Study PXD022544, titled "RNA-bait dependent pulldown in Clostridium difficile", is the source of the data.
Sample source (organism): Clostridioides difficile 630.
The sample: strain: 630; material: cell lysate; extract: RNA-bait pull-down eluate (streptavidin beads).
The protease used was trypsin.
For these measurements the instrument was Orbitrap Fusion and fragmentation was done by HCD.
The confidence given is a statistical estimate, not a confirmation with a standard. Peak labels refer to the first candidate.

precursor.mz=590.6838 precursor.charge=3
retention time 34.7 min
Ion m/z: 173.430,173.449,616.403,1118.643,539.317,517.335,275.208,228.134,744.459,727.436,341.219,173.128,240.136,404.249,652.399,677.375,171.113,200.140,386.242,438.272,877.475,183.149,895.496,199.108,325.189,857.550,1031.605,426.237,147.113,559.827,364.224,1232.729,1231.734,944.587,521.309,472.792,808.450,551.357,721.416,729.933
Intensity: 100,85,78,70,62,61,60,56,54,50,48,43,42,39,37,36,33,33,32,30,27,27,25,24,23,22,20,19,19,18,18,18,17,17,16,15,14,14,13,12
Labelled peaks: {"147.11": "y1", "171.11": "a2", "199.11": "b2", "200.14": "internal-IN-CO", "228.13": "internal-IN", "275.21": "y2", "325.19": "internal-PIN", "341.22": "internal-INL", "364.22": "y6-NH3 2+", "386.24": "y3-H2O", "404.25": "y3", "426.24": "b4", "438.27": "internal-PINL", "472.79": "y8 2+", "517.34": "y4", "521.31": "b5-H2O", "539.32": "b5", "551.36": "internal-PINLI", "559.83": "y10 2+", "616.40": "y5", "652.40": "b6", "721.42": "b7-H2O", "727.44": "y6-NH3", "729.93": "y13 2+", "744.46": "y6", "808.45": "b8-H2O", "857.55": "y7", "895.50": "b9-H2O", "944.59": "y8", "1031.61": "y9", "1118.64": "y10", "1231.73": "y11", "1232.73": "y11 isotope"}
Possible peptides:
- TPINLISSSLQVIEKK (prob. 99%)
PTMs: none | Formula: C79H140N20O25 | Theoretical neutral mass: 1769.0299 Da | Intensity explained: 75% | Bonds covered: 14 of 15 | From protein: histidine kinase (CD630_15790, Q186D3) | Precursor neutral mass: 1769.030 Da | Residues whose order the peaks leave open: T1-P2